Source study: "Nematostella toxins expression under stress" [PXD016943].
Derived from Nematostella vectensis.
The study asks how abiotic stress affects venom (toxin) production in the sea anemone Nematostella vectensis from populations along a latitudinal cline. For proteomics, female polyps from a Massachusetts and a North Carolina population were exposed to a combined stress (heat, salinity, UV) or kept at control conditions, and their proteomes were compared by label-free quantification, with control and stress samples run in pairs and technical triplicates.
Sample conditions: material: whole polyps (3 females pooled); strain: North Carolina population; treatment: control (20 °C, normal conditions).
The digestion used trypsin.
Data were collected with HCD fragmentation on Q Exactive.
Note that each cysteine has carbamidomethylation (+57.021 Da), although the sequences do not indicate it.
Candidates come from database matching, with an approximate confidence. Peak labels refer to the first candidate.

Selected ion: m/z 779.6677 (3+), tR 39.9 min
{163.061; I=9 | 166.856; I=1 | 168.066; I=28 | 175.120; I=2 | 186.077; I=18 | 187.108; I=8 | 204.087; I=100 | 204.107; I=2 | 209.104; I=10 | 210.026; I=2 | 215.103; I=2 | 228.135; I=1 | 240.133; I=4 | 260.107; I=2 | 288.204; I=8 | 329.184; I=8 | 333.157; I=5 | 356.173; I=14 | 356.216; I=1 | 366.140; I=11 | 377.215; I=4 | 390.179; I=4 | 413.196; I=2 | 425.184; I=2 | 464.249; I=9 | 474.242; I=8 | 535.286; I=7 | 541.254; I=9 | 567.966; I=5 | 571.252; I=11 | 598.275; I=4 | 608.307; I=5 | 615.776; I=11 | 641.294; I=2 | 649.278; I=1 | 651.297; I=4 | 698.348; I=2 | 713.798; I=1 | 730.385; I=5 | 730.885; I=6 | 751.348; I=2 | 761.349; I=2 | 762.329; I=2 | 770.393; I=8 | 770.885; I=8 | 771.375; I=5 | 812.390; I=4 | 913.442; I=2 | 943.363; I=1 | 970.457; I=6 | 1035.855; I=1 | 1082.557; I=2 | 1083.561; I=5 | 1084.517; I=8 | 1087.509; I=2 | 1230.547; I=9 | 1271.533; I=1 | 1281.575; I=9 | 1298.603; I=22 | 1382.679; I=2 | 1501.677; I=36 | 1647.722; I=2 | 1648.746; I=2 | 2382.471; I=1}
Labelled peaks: ox HexNAc at 204.087, Y1 at 1501.677, ox HexNAc-2H2O at 168.066, Y0 at 1298.603, ox HexNAc-H2O at 186.077, ox HexHexNAc at 366.140, y4 at 464.249, y10 at 1084.517, a2 at 187.108, y5 at 535.286, y9 at 970.457, y7 at 812.390, y3 at 377.215, y1 at 175.120, b2 at 215.103, y6 at 698.348, Y1+Fuc at 1647.722, y8 at 913.442, Y1^2 at 751.348
What it could be: {"DVN[Glycan:HexNAc2Hex3Fuc1]GTNYASTTR": "strong"}
Theoretical neutral mass: 2335.9650 Da | Bonds covered: 9 of 11 | Neutral mass: 2335.981 Da